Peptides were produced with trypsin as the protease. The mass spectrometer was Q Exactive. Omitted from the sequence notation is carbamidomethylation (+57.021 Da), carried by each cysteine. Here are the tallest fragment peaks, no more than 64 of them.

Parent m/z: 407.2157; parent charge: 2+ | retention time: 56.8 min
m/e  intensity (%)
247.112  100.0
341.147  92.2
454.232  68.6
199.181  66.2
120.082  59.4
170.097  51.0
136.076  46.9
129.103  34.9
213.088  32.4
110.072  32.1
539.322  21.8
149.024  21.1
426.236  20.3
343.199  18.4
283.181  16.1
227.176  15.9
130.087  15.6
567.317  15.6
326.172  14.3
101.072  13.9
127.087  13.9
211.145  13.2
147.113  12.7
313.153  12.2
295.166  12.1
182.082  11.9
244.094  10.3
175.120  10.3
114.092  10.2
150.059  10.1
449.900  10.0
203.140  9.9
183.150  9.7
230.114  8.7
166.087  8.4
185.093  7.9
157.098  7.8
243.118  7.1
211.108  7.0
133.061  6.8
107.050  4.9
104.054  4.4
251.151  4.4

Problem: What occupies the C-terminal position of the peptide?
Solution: Residue: methionine (M).

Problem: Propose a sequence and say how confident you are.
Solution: LPDQLPM (98%)

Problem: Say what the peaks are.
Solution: y1 at 150.059 | y2 at 247.112 | b2 at 211.145 | b3 at 326.172 | b4 at 454.232 | b5 at 567.317 | a2 at 183.150 | a4 at 426.236 | a5 at 539.322 | int PDQ at 341.147 | Q immonium at 101.072 | M immonium at 104.054

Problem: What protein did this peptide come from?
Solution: Clusterin (CLU, Q29482), residues 265 to 271.

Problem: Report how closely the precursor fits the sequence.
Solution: Calc. m/z 407.2124, error +8.1 ppm.

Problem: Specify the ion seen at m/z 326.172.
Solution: m/z: 326.172 | Ion: b3 | Description: the first 3 residues (LPD), charge 1+

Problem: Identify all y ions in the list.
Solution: y1 and y2.